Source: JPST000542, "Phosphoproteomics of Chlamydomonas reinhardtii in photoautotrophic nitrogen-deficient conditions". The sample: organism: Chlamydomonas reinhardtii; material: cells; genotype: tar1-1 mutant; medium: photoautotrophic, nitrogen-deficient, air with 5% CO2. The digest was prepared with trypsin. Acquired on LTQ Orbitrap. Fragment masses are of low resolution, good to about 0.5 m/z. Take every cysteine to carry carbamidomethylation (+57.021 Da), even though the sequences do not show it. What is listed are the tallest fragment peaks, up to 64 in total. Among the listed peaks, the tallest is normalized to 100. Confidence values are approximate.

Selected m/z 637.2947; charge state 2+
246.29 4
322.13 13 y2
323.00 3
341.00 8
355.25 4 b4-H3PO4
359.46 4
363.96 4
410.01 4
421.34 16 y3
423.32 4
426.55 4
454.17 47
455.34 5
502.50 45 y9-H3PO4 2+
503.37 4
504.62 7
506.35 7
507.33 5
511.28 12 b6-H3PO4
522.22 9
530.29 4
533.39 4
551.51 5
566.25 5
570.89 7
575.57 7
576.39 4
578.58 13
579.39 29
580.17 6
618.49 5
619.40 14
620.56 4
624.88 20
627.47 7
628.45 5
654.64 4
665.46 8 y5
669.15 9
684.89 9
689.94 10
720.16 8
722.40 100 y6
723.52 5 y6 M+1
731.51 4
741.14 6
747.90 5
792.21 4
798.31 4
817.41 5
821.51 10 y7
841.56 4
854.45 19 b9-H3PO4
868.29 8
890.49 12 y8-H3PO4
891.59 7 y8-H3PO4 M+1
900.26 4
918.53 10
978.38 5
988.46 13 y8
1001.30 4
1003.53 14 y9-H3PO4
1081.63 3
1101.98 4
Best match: TALS[Phospho]VGEDVFR - 99%
Elemental formula: C52H85N14O21P | Bond coverage: 6 of 10 | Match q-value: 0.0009 | Order not shown by the fragments: T1-L3, E7-D8, F10-R11